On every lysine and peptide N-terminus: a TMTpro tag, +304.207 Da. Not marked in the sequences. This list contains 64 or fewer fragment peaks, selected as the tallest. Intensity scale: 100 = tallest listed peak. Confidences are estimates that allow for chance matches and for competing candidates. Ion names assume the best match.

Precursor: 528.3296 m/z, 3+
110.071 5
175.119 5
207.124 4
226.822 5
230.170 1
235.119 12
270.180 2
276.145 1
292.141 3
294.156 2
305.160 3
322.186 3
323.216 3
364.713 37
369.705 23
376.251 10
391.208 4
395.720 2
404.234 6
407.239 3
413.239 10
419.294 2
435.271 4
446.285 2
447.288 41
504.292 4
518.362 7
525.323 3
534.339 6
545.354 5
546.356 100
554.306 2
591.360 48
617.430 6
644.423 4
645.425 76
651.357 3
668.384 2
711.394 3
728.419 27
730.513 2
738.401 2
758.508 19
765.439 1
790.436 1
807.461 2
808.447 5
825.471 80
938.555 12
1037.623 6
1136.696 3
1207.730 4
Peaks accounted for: y1 +R at 175.119 | y2 +F at 322.186 | y3 +L at 435.271 | y4 +V at 534.339 | y5 +G at 591.360 | y6 +H at 728.419 | y6²⁺ at 364.713 | y7 +P at 825.471 | y7²⁺ at 413.239 | y8 +L at 938.555 | y9 +V at 1037.623 | y10 +V at 1136.696 | y11 +A at 1207.730 | b1 +A at 376.251 | b2 +A at 447.288 | b3 +V at 546.356 | b4 +V at 645.425 | b5 +L at 758.508 | b8²⁺ +PHG at 525.323 | y2-NH3 at 305.160 | y6-NH3 at 711.394 | y7-NH3 at 808.447 | a2 at 419.294 | a3 at 518.362 | a4 at 617.430 | a5 at 730.513 | PH-CO internal at 207.124 | PH internal at 235.119 | AVV internal at 270.180 | PHG internal at 292.141 | HGV internal at 294.156 | PHGV internal at 391.208 | HGVL internal at 407.239 | PHGVL internal at 504.292 | PHGVLF internal at 651.357 | immonium H at 110.071
Candidate: AAVVLPHGVLFR 0.99
Modified residues: only the fixed ones
Calculated mass: 1581.9680 Da
Precursor error: -0.6 ppm
Cleavages seen: 11 of 11
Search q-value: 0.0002
Protein match: site-specific DNA-methyltransferase (adenine-specific) (hsdM, Q6MH61)
Observed mass: 1581.967 Da
Order not shown by the fragments: none

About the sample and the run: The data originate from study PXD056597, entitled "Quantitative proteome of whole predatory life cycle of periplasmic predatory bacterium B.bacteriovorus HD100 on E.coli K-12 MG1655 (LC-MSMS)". Material from Bdellovibrio bacteriovorus HD100 was analysed. Recorded for this sample: strain: HD100 and K-12 MG1655; material: cell pellet; genotype: wild type; medium: Ca/HEPES buffer. The protease used was trypsin. Note that the instrument was Orbitrap Fusion Lumos.